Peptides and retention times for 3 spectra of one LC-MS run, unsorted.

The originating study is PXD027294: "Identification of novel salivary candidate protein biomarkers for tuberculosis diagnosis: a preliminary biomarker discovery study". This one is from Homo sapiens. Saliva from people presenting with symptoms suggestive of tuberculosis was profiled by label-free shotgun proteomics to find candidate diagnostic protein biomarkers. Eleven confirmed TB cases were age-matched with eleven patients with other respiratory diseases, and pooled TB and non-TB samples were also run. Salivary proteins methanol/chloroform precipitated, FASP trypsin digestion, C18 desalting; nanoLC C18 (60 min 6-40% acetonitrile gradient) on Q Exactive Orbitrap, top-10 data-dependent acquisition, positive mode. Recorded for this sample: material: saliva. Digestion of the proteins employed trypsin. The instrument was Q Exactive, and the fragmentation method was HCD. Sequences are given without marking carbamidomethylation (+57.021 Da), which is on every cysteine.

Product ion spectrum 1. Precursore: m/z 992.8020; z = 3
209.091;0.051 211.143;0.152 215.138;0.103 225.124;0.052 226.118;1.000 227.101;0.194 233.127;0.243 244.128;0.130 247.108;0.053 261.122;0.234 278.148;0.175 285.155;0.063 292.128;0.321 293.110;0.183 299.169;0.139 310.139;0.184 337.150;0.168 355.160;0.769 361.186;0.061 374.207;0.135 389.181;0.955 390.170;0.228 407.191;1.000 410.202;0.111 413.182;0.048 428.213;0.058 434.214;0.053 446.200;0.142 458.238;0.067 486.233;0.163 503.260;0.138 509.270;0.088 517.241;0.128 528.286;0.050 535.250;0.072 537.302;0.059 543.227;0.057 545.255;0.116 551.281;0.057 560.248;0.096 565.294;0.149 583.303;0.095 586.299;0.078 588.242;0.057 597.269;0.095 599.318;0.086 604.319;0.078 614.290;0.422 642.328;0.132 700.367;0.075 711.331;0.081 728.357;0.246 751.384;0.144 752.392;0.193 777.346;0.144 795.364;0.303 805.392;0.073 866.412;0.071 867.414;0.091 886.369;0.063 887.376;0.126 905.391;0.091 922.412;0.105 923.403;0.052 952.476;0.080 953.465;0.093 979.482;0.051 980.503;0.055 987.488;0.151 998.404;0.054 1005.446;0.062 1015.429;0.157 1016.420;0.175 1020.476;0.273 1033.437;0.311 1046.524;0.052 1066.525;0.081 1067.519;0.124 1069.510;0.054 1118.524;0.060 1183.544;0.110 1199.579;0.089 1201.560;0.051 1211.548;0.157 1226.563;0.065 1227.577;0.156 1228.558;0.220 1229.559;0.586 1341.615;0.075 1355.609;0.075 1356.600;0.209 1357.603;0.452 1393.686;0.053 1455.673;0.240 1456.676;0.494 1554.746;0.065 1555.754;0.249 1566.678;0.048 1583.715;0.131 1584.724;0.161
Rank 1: FGYGYGPYQPVPEQPLYPQPYQPQY
Certainty: 0.99
Labelled peaks: 310.139 y2, 407.191 y3, 535.250 y4, 795.364 y6, 1020.476 y8, 1183.544 y9, 1393.686 y11, 588.242 b5, 905.391 b8, 1033.437 b9, 1229.559 b11, 1455.673 b13, 1583.715 b14, 292.128 y2-H2O, 293.110 y2-NH3, 389.181 y3-H2O, 390.170 y3-NH3, 517.241 y4-H2O, 887.376 b8-H2O, 1015.429 b9-H2O, 1016.420 b9-NH3, 1211.548 b11-H2O, 1566.678 b14-NH3, 560.248 a5, 1005.446 a9, 1201.560 a11, 337.150 internal PEQ-H2O, 355.160 internal PEQ, 374.207 internal PLY, 446.200 internal GPYQ, 486.233 internal PYQP, 551.281 internal PVPEQ, 565.294 internal PEQPL, 599.318 internal PLYPQ, 614.290 internal PQPYQ, 728.357 internal PEQPLY, 1584.724 b14 13C
Elution time: 75.4 minutes

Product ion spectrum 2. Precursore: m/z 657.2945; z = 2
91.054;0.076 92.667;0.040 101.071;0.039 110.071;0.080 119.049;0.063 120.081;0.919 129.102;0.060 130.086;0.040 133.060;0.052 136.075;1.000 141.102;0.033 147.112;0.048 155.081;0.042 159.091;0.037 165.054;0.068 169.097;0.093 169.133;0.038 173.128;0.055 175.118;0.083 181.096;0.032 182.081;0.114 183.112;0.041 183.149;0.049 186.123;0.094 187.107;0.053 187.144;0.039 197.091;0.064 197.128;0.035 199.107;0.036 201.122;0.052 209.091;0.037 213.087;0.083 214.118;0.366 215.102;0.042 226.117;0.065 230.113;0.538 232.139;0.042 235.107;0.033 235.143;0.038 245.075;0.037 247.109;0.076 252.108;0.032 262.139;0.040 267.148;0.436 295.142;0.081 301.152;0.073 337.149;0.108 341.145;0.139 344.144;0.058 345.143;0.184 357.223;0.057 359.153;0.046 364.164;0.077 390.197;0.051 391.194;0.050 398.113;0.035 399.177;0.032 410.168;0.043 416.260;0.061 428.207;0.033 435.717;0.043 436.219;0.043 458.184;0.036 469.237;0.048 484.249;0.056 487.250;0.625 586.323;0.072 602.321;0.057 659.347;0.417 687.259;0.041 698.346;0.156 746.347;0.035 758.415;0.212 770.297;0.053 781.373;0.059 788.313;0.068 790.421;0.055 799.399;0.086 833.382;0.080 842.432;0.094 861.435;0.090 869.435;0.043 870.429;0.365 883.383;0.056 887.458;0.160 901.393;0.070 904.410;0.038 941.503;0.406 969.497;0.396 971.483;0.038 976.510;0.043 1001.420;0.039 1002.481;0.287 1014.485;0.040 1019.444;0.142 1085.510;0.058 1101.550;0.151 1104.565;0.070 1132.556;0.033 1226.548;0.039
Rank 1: FFS[Formyl]ASCVPGADK
Certainty: 0.90
Labelled peaks: 147.112 y1, 262.139 y2, 390.197 y4, 487.250 y5, 586.323 y6, 746.347 y7, 833.382 y8, 904.410 y9, 1019.444 y10, 295.142 b2, 410.168 b3, 129.102 y1-H2O, 130.086 y1-NH3, 469.237 y5-H2O, 1001.420 y10-H2O, 267.148 a2, 226.117 internal PGA, 341.145 internal PGAD, 120.081 imm. F
Elution time: 43.8 minutes

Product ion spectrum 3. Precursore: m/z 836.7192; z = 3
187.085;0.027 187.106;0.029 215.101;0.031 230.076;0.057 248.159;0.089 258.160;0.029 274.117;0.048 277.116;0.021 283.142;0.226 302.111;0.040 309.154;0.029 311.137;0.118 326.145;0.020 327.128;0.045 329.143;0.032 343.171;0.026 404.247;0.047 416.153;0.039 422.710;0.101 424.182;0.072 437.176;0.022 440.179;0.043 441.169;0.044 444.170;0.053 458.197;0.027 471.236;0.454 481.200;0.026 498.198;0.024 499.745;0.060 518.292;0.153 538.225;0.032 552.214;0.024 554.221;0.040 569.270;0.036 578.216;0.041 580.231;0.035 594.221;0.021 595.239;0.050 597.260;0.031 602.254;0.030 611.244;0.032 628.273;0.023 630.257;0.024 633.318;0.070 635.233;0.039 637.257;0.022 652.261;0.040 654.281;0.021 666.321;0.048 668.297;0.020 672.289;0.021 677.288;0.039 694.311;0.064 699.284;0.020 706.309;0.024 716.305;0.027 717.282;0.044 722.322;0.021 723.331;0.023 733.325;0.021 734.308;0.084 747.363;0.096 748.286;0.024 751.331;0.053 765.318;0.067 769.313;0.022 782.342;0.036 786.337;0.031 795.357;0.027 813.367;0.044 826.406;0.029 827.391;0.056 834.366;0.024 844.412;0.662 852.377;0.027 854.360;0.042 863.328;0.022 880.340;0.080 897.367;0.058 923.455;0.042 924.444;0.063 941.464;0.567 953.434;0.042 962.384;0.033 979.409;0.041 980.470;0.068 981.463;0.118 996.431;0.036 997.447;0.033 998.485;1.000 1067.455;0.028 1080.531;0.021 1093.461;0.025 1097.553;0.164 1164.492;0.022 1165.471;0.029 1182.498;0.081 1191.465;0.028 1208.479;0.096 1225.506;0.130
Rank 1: YFENGK[Carbamyl]DVNDWVGPPNDNGVTK
Certainty: 0.90
Labelled peaks: 248.159 y2, 404.247 y4, 518.292 y5, 633.318 y6, 747.363 y7, 844.412 y8, 422.710 y8²⁺, 941.464 y9, 471.236 y9²⁺, 998.485 y10, 499.745 y10²⁺, 1097.553 y11, 311.137 b2, 440.179 b3, 554.221 b4, 611.244 b5, 782.342 b6, 897.367 b7, 996.431 b8, 1225.506 b10, 826.406 y8-H2O, 827.391 y8-NH3, 923.455 y9-H2O, 924.444 y9-NH3, 980.470 y10-H2O, 981.463 y10-NH3, 1080.531 y11-NH3, 594.221 b5-NH3, 765.318 b6-NH3, 880.340 b7-NH3, 979.409 b8-NH3, 1093.461 b9-NH3, 1208.479 b10-NH3, 283.142 a2, 187.106 internal DV-CO, 215.101 internal DV, 230.076 internal ND, 274.117 internal DW-CO, 277.116 internal FE, 302.111 internal DW, 309.154 internal PPN, 327.128 internal PND, 329.143 internal DVN, 343.171 internal NGK[Carbamyl], 416.153 internal NDW, 424.182 internal PPND, 441.169 internal PNDN, 444.170 internal DVND, 458.197 internal NGK[Carbamyl]D, 538.225 internal PPNDN, 597.260 internal PNDNGV
Elution time: 58.8 minutes